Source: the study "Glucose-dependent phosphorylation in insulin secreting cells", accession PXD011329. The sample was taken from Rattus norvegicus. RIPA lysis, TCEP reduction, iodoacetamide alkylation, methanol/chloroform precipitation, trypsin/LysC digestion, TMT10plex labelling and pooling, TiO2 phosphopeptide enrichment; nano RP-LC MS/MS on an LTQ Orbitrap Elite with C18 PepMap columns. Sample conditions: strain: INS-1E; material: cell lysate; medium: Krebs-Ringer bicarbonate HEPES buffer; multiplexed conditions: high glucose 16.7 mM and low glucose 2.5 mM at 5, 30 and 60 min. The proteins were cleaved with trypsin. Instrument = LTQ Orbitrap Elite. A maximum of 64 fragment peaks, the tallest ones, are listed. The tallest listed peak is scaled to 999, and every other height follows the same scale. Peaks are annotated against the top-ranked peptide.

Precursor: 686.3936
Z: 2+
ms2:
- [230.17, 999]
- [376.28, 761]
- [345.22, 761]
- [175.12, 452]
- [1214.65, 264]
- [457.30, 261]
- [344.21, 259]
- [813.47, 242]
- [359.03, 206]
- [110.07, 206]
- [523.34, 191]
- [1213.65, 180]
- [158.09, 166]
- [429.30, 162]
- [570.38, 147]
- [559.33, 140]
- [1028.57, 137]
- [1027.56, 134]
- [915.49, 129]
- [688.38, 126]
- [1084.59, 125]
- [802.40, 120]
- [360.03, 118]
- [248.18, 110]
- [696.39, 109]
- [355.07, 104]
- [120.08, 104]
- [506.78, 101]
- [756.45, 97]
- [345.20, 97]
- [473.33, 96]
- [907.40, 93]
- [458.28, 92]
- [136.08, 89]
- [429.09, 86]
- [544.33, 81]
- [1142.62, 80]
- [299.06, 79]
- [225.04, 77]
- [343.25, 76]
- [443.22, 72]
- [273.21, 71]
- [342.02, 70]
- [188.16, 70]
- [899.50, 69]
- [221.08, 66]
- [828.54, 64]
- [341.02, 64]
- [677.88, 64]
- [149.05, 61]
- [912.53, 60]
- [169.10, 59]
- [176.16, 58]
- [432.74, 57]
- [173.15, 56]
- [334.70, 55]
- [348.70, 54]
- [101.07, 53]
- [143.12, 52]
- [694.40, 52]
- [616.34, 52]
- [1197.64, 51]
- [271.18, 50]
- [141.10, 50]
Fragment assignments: 175.12 is y_1; 345.22 is y_3; 616.34 is y_6; 802.40 is y_8; 915.49 is y_9; 1028.57 is y_10; 344.21 is b_1; 457.30 is b_2; 570.38 is b_3; 756.45 is b_5; 813.47 is b_6; 912.53 is b_7; 1027.56 is b_8; 1084.59 is b_9; 158.09 is y_1-NH3; 271.18 is y_2-NH3; 443.22 is y_4-NH3; 429.30 is a_2; 677.88 is precursor-NH3(2+); 230.17 is cleaved tag
Ranked matches:
1. (tmt)-NLIDAGVDGLR | 99%
Bonds covered: 9 of 10 | Source protein: Inosine-5'-monophosphate dehydrogenase 1 (Impdh1, D3ZLZ7) | Protein positions: 312-322 | Residues whose order the peaks leave open: D4-A5